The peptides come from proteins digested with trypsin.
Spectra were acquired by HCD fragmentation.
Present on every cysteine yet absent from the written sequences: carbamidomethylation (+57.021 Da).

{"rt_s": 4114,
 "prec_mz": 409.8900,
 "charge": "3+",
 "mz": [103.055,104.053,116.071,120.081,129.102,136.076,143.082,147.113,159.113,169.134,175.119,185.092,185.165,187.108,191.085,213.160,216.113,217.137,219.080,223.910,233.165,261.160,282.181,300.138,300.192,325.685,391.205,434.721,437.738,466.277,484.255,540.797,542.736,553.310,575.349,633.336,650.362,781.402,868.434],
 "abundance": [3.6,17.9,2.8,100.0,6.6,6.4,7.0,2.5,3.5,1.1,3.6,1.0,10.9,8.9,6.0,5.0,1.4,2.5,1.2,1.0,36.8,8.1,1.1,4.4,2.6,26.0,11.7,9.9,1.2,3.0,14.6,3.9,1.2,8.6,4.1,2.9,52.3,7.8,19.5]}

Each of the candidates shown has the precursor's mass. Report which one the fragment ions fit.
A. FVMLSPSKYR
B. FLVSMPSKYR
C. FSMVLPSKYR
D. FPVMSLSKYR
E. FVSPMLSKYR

B
b and y ions matched to peaks: 6 for A, 12 for B, 6 for C, 4 for D and 4 for E.

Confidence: very high, 99%
Assignments: 175.12 y1 | 466.28 y3 | 553.31 y4 | 650.36 y5 | 325.69 y5(2+) | 781.40 y6 | 391.21 y6(2+) | 868.43 y7 | 434.72 y7(2+) | 484.26 y8(2+) | 540.80 y9(2+) | 261.16 b2 | 633.34 y5-NH3 | 233.17 a2 | 159.11 internal VS-CO | 185.09 internal PS | 185.17 internal LV-CO | 187.11 internal VS | 191.09 internal SM-CO | 213.16 internal LV | 219.08 internal SM | 282.18 internal LVS-H2O | 300.19 internal LVS | 104.05 Imm-M | 120.08 Imm-F | 136.08 Imm-Y